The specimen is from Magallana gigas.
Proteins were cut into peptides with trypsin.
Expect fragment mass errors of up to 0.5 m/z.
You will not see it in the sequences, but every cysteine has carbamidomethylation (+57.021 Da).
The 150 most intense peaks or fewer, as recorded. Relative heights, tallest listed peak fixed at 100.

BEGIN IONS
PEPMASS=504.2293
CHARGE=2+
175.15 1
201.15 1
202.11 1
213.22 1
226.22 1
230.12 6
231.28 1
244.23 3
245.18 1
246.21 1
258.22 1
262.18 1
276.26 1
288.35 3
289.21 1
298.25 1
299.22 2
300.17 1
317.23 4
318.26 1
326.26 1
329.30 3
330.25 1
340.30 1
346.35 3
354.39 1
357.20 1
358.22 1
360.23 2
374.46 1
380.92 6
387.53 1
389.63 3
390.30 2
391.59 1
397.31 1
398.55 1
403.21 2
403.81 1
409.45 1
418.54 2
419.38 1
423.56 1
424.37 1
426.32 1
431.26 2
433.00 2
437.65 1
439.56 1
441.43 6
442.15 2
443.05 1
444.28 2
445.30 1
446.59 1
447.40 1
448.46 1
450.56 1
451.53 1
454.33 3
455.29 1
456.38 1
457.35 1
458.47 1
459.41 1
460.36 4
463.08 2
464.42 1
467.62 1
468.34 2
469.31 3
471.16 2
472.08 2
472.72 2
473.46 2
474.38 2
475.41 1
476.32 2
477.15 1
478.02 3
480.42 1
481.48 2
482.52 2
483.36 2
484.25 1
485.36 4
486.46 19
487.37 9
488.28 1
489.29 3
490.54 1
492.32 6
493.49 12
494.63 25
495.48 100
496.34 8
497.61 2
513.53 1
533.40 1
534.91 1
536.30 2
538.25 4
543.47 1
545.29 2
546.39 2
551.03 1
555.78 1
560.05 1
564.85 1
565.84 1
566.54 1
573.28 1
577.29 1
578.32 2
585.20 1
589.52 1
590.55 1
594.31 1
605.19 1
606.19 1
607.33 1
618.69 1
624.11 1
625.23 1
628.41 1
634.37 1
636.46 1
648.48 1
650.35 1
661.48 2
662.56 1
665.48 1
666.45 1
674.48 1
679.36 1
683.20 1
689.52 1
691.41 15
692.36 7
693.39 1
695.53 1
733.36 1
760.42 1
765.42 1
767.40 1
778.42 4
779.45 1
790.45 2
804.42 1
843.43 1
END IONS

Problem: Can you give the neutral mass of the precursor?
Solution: Mass (neutral) 1006.444 Da, computed as (m/z − 1.00728) × 2.

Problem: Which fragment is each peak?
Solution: 431.26 is y4; 691.41 is y6; 346.35 is y6++; 778.42 is y7; 230.12 is b2; 317.23 is b3; 495.48 is precursor-H2O++; 692.36 is y6 M+1; 779.45 is y7 M+1

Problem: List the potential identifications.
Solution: DNSPYANAR
P(correct): 99%
Not ruled out: none

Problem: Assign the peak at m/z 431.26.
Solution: The ion y4 accounts for m/z 431.26: the last 4 residues (ANAR), charge 1+.